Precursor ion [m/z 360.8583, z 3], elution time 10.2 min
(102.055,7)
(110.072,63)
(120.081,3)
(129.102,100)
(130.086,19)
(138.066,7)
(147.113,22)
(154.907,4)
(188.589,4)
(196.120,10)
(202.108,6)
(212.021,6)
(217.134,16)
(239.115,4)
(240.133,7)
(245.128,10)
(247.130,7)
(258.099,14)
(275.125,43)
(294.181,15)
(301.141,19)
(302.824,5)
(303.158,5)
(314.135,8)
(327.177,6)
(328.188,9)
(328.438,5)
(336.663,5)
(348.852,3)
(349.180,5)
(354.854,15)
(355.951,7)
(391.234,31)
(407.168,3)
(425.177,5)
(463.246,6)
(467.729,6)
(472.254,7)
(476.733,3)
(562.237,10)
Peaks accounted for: 129.102: y1-H2O+ | 110.072: imm(H) | 275.125: b2+ | 391.234: y3+ | 147.113: y1+ | 130.086: y1-NH3+ | 217.134: internal-PF-CO | 294.181: y2+ | 354.854: parent-H2O+++ | 245.128: internal-PF | 562.237: b5+ | 196.120: y3++ | 472.254: y8++ | 102.055: imm(E) | 138.066: b2++ | 247.130: a2+ | 467.729: b8++ | 463.246: y8-H2O++ | 425.177: internal-HTGE | 336.663: b6-H2O++ | 188.589: b3++ | 239.115: internal-HT | 120.081: imm(F)
Sequence: HHTGEKPFK
P(correct): 99%
Elemental formula: C49H73N15O13 | Monoisotopic mass: 1079.5512 Da | Intensity explained: 78% | Backbone bonds with an ion: 7 of 8 | Protein match: Transcription factor E4F1 (E4F1, Q66K89) | Residues: 568-576 | Stretches of unproven order: G4-E5

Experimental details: Sample origin: Homo sapiens. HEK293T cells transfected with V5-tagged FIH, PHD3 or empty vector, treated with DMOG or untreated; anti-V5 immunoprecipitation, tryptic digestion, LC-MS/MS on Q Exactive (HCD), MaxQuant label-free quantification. Cleaved with trypsin. Fragmentation was carried out by HCD.